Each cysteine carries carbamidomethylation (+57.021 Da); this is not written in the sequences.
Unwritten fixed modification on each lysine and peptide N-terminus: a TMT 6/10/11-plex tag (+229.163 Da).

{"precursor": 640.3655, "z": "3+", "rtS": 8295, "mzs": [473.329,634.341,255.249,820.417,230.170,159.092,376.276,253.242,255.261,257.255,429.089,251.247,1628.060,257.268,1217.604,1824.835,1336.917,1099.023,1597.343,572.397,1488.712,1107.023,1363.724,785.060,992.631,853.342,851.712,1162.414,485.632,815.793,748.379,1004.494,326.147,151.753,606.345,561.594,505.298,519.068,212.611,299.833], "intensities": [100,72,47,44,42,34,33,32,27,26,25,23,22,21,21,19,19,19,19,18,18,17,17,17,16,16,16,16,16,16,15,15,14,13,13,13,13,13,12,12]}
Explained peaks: 376.276: y1 +K; 473.329: y2 +P; 572.397: y3 +V; 505.298: b3 +FGA; 634.341: b4 +E; 820.417: b5 +W; 606.345: a4; 159.092: Imm-W; 230.170: intact tag
Best candidate: FGAEWAQNTIVPK 0.99
Modifications: only the fixed ones | Elemental formula: C84[13C]8H141N19[15N]2O23 | Precursor error: +1.5 ppm | Bond coverage: 6 of 12 | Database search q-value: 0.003 | Species: Cyprinodon variegatus | Observed mass: 1918.075 Da

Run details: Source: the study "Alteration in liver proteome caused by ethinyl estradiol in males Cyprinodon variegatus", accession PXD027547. The specimen is from Cyprinodon variegatus. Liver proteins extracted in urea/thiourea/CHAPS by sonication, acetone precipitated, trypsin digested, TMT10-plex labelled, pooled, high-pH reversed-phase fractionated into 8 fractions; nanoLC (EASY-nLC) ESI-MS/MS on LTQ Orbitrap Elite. The protease used was trypsin. Spectrometer: LTQ Orbitrap Elite.